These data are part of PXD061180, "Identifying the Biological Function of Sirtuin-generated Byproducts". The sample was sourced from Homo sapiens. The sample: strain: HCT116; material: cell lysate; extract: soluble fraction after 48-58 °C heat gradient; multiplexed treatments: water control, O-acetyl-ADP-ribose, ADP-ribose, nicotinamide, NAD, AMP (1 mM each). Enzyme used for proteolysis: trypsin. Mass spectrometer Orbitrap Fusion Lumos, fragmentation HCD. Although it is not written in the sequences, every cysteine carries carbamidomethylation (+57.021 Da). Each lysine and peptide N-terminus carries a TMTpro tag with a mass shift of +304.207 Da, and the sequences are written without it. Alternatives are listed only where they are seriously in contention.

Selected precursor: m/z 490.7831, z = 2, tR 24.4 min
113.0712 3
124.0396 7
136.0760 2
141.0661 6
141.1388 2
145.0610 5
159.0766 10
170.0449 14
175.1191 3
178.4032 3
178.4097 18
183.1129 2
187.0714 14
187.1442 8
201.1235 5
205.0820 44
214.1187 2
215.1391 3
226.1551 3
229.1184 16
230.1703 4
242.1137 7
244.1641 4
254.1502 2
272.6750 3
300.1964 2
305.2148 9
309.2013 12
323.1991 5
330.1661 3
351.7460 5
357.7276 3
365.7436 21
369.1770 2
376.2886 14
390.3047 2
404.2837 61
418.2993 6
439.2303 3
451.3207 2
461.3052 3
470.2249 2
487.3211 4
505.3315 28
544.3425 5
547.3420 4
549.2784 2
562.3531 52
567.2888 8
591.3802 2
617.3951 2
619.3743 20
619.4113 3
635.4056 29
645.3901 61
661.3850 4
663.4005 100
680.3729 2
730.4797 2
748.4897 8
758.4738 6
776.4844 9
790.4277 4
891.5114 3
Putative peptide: VTGTLDA, probability 98%
Chemical formula: C36[13C]7H74N8[15N]2O15
Precursor mass error: +0.6 ppm
Explained intensity: 71%
Backbone bonds with an ion: 6 of 6
Source protein: Fascin (FSCN1, Q16658)
Location: 400-406
Order not fixed by the main ion series: none
Assignments: internal TG-H2O 141.0661; internal TG 159.0766; y2-H2O 187.0714; internal TL-CO 187.1442; internal LD-CO 201.1235; y2 205.0820; internal TL 215.1391; internal LD 229.1184; whole tag 305.2148; internal TLD 330.1661; a1 376.2886; b1 404.2837; b2-H2O 487.3211; b2 505.3315; b3-H2O 544.3425; b3 562.3531; a4 635.4056; b4-H2O 645.3901; b4 663.4005; a5 748.4897; b5-H2O 758.4738; b5 776.4844; b6 891.5114